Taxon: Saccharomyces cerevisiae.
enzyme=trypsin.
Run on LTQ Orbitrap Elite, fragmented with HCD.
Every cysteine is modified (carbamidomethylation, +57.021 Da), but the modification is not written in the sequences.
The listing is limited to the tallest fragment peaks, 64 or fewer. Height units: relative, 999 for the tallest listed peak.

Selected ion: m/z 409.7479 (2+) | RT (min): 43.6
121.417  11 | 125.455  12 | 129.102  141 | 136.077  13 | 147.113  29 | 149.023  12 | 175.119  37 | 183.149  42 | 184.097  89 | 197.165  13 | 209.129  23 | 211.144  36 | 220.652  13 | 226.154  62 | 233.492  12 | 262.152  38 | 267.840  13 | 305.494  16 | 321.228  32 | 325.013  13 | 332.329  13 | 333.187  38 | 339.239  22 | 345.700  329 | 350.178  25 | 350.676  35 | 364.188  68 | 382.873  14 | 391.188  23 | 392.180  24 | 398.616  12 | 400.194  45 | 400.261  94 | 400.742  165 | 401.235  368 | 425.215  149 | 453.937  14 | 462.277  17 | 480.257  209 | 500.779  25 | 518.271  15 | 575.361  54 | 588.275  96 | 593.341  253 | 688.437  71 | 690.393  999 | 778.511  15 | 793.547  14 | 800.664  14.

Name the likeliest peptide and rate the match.
1. KPLFASR	confident, 99%

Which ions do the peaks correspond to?
175.12 = y(1), 183.15 = internal-PL-CO, 209.13 = b(2)-NH3, 211.14 = internal-PL, 226.15 = b(2), 262.15 = y(2), 321.23 = b(3)-H2O, 333.19 = y(3), 339.24 = b(3), 345.70 = y(6)++, 400.74 = p-H2O++, 401.24 = p-NH3++, 480.26 = y(4), 593.34 = y(5), 690.39 = y(6)

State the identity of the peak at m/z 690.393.
m/z 690.393 is due to y(6), that is, the last 6 residues (PLFASR), charge 1+.

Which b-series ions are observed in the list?
b2 and b3.

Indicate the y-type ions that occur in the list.
y1, y2, y3, y4, y5 and y6.

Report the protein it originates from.
Mitochondrial intermembrane space import and assembly protein 40 (MIA40, P36046), residues 69 to 75.